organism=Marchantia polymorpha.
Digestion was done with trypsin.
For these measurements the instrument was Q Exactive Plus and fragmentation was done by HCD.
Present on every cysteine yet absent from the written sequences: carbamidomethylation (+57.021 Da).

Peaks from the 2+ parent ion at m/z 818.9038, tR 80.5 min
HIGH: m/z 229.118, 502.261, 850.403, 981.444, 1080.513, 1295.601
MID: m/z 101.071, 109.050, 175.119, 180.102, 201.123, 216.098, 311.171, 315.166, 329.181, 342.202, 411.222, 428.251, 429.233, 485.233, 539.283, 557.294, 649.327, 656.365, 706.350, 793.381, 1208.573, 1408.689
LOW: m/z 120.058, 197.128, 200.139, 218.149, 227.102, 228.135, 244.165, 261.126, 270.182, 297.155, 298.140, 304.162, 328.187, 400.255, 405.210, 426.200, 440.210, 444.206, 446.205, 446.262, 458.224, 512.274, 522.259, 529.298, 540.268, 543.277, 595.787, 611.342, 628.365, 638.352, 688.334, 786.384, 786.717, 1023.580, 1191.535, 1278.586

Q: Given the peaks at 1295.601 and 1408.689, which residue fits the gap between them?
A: The two peaks differ by 113.088; this matches leucine or isoleucine (L/I), residue mass 113.084.

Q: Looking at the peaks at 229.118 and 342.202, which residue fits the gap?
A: The spacing of 113.084 matches leucine or isoleucine (L/I), whose residue mass is 113.084.

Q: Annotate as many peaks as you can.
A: 175.12 y1, 304.16 y2, 405.21 y3, 502.26 y4, 649.33 y5, 706.35 y6, 793.38 y7, 850.40 y8, 981.44 y9, 1080.51 y10, 1208.57 y11, 1295.60 y12, 1408.69 y13, 229.12 b2, 342.20 b3, 429.23 b4, 557.29 b5, 656.37 b6, 485.23 y4-17, 688.33 y6-18, 1191.54 y11-17, 595.79 y11-18^2, 1278.59 y12-17, 411.22 b4-18, 539.28 b5-18, 540.27 b5-17, 638.35 b6-18, 201.12 a2, 529.30 a5, 628.37 a6, 200.14 int QV-28, 216.10 int SQ, 228.14 int QV, 297.16 int SQV-18, 311.17 int LSQ-18, 315.17 int SQV, 329.18 int LSQ, 428.25 int LSQV, 446.21 int SQVM, 458.22 int ELSQ, 101.07 immonium Q

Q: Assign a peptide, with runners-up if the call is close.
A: VELSQVMGSGFPTER (near certain)

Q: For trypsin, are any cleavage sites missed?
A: None.

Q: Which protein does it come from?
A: FAD-binding FR-type domain-containing protein (AXG93_3271s1280, A0A176VQE3), residues 187 to 201.